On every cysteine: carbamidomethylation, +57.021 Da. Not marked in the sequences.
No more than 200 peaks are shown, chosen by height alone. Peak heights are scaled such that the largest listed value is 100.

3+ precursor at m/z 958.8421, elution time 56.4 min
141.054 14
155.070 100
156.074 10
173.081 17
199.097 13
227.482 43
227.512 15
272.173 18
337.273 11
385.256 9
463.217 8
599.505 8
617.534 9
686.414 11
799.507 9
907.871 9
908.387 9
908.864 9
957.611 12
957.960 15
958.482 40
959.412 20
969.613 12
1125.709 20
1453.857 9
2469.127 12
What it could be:
1) SFVEVTEEGTEAAAATGVGVAVITSLPIR (45%)
2) SFVEVTEEGTEAAAATGVGVAVLTSLPIR (45%)
These differ only by I and L, which have the same mass.
Ion assignments (top candidate):
y3: 385.256
y6: 686.414
y7: 799.507
y9: 969.613
y11: 1125.709
y15: 1453.857
b4: 463.217

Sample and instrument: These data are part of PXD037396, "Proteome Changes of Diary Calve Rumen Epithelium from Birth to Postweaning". Sample source (organism): Bos taurus. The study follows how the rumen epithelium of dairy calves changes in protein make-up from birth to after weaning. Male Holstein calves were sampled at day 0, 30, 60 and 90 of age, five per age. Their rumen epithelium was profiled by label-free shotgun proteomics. The sample: strain: Holstein; material: rumen epithelium. Peptides were produced with trypsin as the protease. Run on Q Exactive HF, fragmented with HCD.